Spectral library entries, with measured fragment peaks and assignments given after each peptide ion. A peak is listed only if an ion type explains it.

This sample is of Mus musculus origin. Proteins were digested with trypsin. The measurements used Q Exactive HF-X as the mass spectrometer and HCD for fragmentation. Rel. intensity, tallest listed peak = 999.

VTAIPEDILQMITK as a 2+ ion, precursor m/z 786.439
129.10	296	y(1)-H2O
183.11	377	b(2)-H2O
201.12	153	b(2)
254.15	999	b(3)-H2O
272.16	331	b(3)
342.13	79	int PED
455.21	75	int IPED
492.29	50	y(4)
594.32	142	y(10) 2+
620.35	57	y(5)
733.43	57	y(6)
961.55	46	y(8)
1090.58	34	y(9)
1187.63	518	y(10)
1300.71	17	y(11)
Est. probability: 0.99